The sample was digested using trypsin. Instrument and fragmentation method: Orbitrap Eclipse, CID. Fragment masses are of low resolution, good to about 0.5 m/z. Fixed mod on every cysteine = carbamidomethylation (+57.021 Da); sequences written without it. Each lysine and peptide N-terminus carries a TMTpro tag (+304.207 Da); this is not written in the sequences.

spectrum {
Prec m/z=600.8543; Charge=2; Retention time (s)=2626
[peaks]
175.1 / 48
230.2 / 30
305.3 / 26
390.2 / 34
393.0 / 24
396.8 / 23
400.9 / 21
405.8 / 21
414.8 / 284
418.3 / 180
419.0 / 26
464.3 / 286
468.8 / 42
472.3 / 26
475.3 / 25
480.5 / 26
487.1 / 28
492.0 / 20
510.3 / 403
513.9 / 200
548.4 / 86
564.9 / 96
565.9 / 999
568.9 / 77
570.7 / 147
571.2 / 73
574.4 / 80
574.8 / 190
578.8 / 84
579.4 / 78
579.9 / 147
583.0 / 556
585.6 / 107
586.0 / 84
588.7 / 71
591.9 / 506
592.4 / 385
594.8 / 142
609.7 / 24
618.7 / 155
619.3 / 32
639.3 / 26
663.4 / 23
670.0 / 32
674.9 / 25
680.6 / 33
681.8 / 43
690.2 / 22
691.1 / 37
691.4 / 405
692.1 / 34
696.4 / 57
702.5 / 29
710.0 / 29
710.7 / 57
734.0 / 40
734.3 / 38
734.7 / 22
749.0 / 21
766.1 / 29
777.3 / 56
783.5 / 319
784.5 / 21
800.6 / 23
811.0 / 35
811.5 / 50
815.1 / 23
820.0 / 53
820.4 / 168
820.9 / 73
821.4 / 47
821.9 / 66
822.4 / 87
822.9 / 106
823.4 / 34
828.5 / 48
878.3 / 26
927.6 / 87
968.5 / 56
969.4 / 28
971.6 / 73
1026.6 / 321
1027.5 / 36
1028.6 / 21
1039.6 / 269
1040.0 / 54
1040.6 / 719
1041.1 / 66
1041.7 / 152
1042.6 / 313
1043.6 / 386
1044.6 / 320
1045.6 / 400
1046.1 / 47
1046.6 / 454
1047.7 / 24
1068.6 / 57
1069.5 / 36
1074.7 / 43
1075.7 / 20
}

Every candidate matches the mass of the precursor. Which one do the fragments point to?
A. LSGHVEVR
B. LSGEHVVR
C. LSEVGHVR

LSGEHVVR, labeled B. The b and y ions that match come to 9 for A, 13 for B and 8 for C.

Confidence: very high, 99%
Peak labels: 175.1 y(1), 414.8 b(5)²⁺, 418.3 b(1), 464.3 b(6)²⁺, 510.3 y(4), 513.9 b(7)²⁺, 591.9 precursor-H2O²⁺, 639.3 y(5), 691.4 b(4), 696.4 y(6), 783.5 y(7), 784.5 y(7) isotope, 828.5 b(5), 927.6 b(6), 1026.6 b(7), 1027.5 b(7) isotope